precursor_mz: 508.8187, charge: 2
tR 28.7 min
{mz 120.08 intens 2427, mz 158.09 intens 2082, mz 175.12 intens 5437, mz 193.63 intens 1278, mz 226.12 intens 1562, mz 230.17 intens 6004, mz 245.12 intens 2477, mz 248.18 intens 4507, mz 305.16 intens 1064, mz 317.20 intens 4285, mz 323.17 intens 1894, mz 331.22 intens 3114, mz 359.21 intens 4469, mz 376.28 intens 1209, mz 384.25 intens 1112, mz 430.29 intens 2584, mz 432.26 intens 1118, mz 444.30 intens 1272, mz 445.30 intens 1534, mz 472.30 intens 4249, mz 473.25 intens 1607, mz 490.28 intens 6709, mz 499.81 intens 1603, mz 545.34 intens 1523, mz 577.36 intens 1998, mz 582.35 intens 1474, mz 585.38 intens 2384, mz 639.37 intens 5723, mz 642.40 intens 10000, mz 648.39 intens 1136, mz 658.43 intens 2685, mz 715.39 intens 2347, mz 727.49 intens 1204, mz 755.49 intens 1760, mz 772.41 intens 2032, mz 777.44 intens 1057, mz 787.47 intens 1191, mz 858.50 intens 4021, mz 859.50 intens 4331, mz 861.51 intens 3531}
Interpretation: [TMT6plex]-EILGISR, very strong
Formula: C42[13C]4H82N11[15N]O13; Mass error: -0.0 ppm; Share of listed intensity explained: 46%; Bond coverage: 6 of 6; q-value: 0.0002; Precursor neutral mass: 1015.623 Da; Order not fixed by the main ion series: none
Assigned peaks:
ion	m/z
y1-17	158.09
y1	175.12
intact tag	230.17
y2-17	245.12
a1	331.22
b1	359.21
y4	432.26
a2	444.30
b2	472.30
precursor-18^2	499.81
y5	545.34
b3	585.38
b4	642.40
y6	658.43
a5	727.49
b5	755.49

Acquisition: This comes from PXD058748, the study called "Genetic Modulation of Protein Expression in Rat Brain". Source species: Rattus norvegicus. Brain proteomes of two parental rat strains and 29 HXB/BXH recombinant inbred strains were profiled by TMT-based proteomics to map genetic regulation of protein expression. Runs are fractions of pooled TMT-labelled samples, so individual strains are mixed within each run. The sample: material: whole brain. The digestion used trypsin. MS instrument: Orbitrap Fusion | fragmentation: HCD.